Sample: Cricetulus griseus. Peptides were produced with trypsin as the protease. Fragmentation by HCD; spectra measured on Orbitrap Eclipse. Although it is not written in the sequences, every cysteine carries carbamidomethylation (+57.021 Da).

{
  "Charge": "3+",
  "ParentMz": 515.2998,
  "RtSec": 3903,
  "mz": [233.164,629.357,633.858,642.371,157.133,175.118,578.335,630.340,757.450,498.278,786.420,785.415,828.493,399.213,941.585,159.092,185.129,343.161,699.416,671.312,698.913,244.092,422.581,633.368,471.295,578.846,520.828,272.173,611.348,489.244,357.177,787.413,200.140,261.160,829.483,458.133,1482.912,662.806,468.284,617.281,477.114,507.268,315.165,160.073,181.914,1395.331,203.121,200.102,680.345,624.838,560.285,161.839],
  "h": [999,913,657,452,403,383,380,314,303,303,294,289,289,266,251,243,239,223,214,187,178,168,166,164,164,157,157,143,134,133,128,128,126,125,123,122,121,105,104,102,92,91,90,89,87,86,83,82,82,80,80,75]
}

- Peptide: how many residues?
  14 residues long.

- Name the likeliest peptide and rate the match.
  * FLQDVLAKPQGTVK: 99%

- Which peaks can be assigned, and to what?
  {"233.164": "a2+", "629.357": "y6+", "633.858": "y12-NH3++", "642.371": "y12++", "157.133": "int LA-CO", "578.335": "y11++", "757.450": "y7+", "498.278": "b9-NH3++", "828.493": "y8+", "941.585": "y9+", "185.129": "int LA", "343.161": "int QDV", "699.416": "y13++ isotope", "698.913": "y13++", "244.092": "int QD", "633.368": "y12-H2O++", "471.295": "y9++", "520.828": "y10++", "611.348": "y6-H2O+", "357.177": "int LQD", "200.140": "int AK", "261.160": "b2+"}

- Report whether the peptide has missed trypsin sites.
  There are none.

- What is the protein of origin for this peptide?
  Aspartate--tRNA ligase, mitochondrial (Dars2, G3GZL2), residues 352 to 365.

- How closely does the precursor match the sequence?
  The calculated m/z equals 515.2996; accordingly, the error equals +0.4 ppm.